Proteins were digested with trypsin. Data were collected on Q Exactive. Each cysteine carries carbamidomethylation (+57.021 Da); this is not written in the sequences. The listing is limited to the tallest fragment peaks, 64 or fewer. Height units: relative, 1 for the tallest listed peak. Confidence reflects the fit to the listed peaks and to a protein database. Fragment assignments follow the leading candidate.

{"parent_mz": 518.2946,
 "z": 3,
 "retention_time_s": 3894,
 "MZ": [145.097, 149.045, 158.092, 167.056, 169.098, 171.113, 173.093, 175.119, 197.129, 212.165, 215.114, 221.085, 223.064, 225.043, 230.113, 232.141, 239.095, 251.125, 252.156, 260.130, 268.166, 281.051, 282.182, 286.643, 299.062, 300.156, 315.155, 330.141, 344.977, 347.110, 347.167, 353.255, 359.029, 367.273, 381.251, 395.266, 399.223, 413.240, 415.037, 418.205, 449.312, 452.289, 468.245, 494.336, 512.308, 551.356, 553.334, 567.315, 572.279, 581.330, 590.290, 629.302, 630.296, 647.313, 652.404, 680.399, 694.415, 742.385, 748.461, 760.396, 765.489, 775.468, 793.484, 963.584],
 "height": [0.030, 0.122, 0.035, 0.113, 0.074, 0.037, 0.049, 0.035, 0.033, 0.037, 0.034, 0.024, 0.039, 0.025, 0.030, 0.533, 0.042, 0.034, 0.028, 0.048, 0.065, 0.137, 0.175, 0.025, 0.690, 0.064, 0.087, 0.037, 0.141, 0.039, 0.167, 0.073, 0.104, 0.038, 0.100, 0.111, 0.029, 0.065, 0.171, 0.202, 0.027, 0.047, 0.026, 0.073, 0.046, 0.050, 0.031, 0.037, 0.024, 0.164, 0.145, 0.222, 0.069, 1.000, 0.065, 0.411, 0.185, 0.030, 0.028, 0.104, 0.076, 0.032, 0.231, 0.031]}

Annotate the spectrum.
y1 +R = 175.119, y2 +G = 232.141, y3 +D = 347.167, y4 +A = 418.205, y5²⁺ +T = 260.130, y6 +A = 590.290, y7 +G = 647.313, y8 +I = 760.396, b2 +VP = 197.129, b3 +A = 268.166, b4 +I = 381.251, b5 +L = 494.336, b6 +G = 551.356, b7 +E = 680.399, b8 +L = 793.484, b10 +IG = 963.584, y1-NH3 = 158.092, y2-NH3 = 215.114, y3-NH3 = 330.141, y5-H2O²⁺ = 251.125, y6-H2O = 572.279, y6-H2O²⁺ = 286.643, y7-H2O = 629.302, y7-H2O²⁺ = 315.155, y8-H2O = 742.385, b8-H2O = 775.468, a4 = 353.255, a7 = 652.404, a8 = 765.489, int(AT-CO) = 145.097, int(PA) = 169.098, int(LG) = 171.113, int(AT) = 173.093, int(GAT) = 230.113, int(PAI) = 282.182, int(LGE) = 300.156, int(PAIL) = 395.266, int(ILGE) = 413.240, int(PAILG) = 452.289, int(PAILGE) = 581.330

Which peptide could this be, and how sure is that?
1) VPAILGELIGATADGR (confidence 99%)

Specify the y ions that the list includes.
y1, y2, y3, y4, y5, y6, y7 and y8.

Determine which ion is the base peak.
m/z 647.313 is due to y7, that is, the last 7 residues (GATADGR), charge 1+.